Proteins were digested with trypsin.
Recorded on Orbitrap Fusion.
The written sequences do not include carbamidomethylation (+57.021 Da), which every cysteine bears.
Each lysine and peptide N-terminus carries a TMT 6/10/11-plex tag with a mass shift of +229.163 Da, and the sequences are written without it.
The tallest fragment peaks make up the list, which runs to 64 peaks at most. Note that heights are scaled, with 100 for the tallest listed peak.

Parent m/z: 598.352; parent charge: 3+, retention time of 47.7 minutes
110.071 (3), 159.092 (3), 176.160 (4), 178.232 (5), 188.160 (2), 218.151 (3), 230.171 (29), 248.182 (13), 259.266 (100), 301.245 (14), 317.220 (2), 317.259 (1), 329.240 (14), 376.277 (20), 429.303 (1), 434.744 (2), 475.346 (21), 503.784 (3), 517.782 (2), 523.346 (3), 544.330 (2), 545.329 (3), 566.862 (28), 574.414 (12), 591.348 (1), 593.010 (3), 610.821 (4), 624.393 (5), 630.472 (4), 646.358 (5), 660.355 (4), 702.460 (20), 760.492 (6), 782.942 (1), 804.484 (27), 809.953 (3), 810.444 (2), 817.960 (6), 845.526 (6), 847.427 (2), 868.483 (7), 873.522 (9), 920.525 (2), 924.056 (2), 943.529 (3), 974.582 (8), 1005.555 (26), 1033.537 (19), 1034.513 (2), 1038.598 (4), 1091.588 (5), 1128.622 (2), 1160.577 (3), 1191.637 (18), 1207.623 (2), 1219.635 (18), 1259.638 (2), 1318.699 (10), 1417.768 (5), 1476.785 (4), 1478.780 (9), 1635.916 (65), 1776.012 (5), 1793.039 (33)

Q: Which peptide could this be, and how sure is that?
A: KDGNCWVVK
Confidence in the match: 0.99

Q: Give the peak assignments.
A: imm W = 159.09; cleaved tag = 230.17; y1 = 376.28; y2 = 475.35; y6++ = 517.78; y3 = 574.41; b2 = 702.46; y4 = 760.49; a4 = 845.53; b4 = 873.52; y5 = 920.53; y7 = 1091.59; a6 = 1191.64; b6 = 1219.64; b7 = 1318.70; b8 = 1417.77; parent = 1793.04

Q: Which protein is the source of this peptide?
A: Spore coat protein G (cotG, P39801), residues 183 to 191.